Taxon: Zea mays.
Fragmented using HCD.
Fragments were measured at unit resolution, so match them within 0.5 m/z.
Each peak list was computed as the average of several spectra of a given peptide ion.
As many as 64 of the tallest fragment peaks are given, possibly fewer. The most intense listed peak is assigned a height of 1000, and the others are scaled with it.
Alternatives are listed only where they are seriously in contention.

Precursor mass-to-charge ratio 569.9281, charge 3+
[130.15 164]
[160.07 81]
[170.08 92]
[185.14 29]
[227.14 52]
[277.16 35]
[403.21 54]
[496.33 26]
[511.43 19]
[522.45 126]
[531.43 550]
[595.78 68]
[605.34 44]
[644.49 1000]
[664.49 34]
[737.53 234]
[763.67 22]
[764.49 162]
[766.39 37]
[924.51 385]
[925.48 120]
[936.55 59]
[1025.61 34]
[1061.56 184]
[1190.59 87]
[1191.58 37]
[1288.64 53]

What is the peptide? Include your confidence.
FSWPEHC(+57.02)QNYLAR
Posterior probability: 99%

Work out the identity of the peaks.
403.21 = b3-H2O, 522.45 = y4, 531.43 = y8++, 595.78 = y9++, 644.49 = y10++, 737.53 = y11++, 764.49 = y6, 766.39 = b6-H2O, 924.51 = y7, 925.48 = y7 isotope, 1061.56 = y8, 1190.59 = y9, 1191.58 = y9 isotope

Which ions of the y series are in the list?
y4, y6, y7, y8, y9, y10 and y11.

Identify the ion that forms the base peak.
The ion y10++ gives the peak at m/z 644.49; it corresponds to the last 10 residues (PEHCQNYLAR), charge 2+.

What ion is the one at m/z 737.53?
What appears at m/z 737.53 is y11++, namely the last 11 residues (WPEHCQNYLAR), charge 2+.